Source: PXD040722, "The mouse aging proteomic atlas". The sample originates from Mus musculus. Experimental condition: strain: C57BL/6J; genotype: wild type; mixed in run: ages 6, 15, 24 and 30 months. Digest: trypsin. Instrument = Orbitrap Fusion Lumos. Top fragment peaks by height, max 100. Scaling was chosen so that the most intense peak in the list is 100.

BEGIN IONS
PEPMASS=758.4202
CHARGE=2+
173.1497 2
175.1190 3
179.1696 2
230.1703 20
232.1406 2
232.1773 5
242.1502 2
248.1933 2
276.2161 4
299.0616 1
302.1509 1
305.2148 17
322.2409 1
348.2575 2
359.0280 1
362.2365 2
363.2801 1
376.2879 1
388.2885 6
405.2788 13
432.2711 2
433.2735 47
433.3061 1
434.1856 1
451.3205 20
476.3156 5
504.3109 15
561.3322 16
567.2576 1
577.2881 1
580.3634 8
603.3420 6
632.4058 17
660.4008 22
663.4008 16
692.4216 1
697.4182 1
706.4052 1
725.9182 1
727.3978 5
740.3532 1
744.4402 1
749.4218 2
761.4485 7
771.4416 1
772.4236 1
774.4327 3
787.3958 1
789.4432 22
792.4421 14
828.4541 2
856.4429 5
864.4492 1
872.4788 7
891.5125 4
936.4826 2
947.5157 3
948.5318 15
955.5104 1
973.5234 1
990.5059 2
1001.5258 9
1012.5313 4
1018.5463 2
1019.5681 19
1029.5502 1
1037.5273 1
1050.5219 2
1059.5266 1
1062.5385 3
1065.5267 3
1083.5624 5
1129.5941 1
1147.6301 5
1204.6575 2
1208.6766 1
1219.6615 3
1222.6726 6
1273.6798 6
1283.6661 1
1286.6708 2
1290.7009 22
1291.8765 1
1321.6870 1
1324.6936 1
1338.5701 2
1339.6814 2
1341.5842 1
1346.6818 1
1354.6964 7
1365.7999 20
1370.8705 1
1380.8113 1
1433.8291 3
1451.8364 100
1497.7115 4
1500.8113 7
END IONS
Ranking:
  [TMTpro]-QAGVEM[Oxidation]EK[TMTpro] [near certain]
Modifications: a TMTpro tag on the N-terminus, oxidation on M6 and a TMTpro tag on K8
Elemental formula: C52[13C]14H112N12[15N]4O21S
Cleavages seen: 7 of 7
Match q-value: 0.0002
Residues the ladder does not order: none
Matched peaks:
intact tag: 305.2148
a1: 405.2788
b1: 433.2735
y1: 451.3205
a2: 476.3156
b2: 504.3109
b3: 561.3322
y2: 580.3634
a4: 632.4058
b4: 660.4008
y3-CH4SO: 663.4008
y3: 727.3978
precursor-H2O++: 749.4218
a5: 761.4485
b5-NH3: 772.4236
b5: 789.4432
y4-CH4SO: 792.4421
y4: 856.4429
b6-CH4SO: 872.4788
y5-CH4SO: 891.5125
b6: 936.4826
y6-CH4SO: 948.5318
y5: 955.5104
b7-CH4SO: 1001.5258
y6: 1012.5313
y7-CH4SO: 1019.5681
a7: 1037.5273
b7: 1065.5267
y7: 1083.5624